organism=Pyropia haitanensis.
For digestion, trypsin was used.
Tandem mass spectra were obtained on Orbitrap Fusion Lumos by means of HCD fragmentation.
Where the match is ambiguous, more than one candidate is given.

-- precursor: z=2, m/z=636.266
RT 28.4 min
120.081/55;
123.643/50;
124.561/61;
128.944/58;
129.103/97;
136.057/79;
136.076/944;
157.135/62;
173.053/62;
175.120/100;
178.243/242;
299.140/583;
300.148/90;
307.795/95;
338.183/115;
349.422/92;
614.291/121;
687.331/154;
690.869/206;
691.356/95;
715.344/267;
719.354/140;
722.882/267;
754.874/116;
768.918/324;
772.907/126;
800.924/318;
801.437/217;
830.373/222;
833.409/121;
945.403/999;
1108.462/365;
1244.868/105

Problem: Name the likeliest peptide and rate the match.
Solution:
- YYDDTFEYR	0.99

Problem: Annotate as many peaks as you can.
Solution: 945.403 = y7; 136.076 = immonium Y; 299.140 = a2; 1108.462 = y8; 715.344 = y5; 830.373 = y6; 614.291 = y4; 338.183 = y2; 175.120 = y1; 120.081 = immonium F

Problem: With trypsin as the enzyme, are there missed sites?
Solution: No site was missed.